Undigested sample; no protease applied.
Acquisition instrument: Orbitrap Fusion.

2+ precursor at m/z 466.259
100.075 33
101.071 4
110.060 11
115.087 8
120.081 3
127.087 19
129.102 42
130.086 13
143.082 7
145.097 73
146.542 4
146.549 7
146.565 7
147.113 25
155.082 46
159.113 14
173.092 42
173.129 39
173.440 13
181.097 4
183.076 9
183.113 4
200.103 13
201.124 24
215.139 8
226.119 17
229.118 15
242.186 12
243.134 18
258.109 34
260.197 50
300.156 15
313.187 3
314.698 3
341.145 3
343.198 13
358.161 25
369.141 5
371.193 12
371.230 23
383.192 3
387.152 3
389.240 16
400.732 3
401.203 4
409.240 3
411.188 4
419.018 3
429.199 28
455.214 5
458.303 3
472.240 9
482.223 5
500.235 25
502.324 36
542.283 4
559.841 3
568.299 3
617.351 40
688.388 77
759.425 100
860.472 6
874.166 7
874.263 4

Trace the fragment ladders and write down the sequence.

The precursor has m/z 466.259 and charge 2+, which gives a neutral mass of 930.503 Da.

Series: y; read from: C-terminus; start: water plus a proton (19.018):
y1 147.113: +128.095 = K
y2 260.197: +113.084 = L/I
y3 389.240: +129.043 = E
y4 502.324: +113.084 = L/I
y5 617.351: +115.027 = D
y6 688.388: +71.037 = A
y7 759.425: +71.037 = A
y8 860.472: +101.047 = T
Last y ion to whole peptide (MH+): 71.04 = A

The peptide that matches is ATAADLELK, with a calculated mass of 930.502 Da. The steps do not tell L from I, so the letters chosen there are not shown by the ladders.

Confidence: 0.99
Identified fragments: 115.09 = int(AA-CO); 129.10 = y1-H2O; 130.09 = y1-NH3; 143.08 = int(AA); 145.10 = a2; 147.11 = y1; 155.08 = b2-H2O; 173.09 = b2; 201.12 = int(DL-CO); 215.14 = int(LE-CO); 226.12 = b3-H2O; 229.12 = int(DL); 242.19 = y2-H2O; 243.13 = int(LE); 258.11 = int(AAD); 260.20 = y2; 300.16 = int(ADL); 358.16 = int(DLE); 371.19 = int(AADL); 371.23 = y3-H2O; 389.24 = y3; 429.20 = int(ADLE); 502.32 = y4; 617.35 = y5; 688.39 = y6; 759.43 = y7; 860.47 = y8